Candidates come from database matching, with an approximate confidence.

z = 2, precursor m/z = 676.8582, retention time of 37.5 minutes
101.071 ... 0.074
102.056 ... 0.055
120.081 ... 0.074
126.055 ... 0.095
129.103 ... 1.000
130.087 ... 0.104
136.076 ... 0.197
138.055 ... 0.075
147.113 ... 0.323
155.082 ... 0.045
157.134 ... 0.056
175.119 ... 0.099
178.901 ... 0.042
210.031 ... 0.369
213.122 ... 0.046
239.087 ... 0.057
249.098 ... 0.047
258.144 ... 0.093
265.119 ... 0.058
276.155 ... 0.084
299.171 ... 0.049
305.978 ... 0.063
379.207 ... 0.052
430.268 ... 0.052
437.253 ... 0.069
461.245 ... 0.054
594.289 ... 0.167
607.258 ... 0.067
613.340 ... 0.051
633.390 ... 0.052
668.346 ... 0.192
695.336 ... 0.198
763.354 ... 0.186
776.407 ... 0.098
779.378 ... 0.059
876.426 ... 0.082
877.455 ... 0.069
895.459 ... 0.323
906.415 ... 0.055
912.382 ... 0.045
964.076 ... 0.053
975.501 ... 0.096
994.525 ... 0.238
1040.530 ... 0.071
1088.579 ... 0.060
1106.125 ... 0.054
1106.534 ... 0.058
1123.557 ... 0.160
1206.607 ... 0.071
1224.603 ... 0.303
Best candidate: KTEVSLTGNFEK [near certain, 99%]
Modified residues: none
Molecular formula: C59H97N15O21
Intensity explained: 58%
Backbone bonds with an ion: 8 of 11
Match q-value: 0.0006
Species: Clostridioides difficile
Precursor neutral mass: 1351.702 Da
Peak labels:
129.10 → y1-H2O+
147.11 → y1+
895.46 → y8+
1224.60 → y11+
994.53 → y9+
695.34 → y6+
668.35 → parent-NH3++
594.29 → y5+
1123.56 → y10+
130.09 → y1-NH3+
258.14 → y2-H2O+
276.16 → y2+
120.08 → imm(F)
1206.61 → b11+
877.46 → y8-H2O+
1106.53 → y10-NH3+
102.06 → imm(E)
213.12 → b2-NH3+

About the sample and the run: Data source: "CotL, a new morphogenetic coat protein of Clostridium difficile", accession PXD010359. This one is from Clostridioides difficile 630. Sample conditions: strain: 630; material: spores; extract: total spore proteins, urea 8 M. Enzyme: trypsin. Mass spectrometer Q Exactive HF, fragmentation HCD.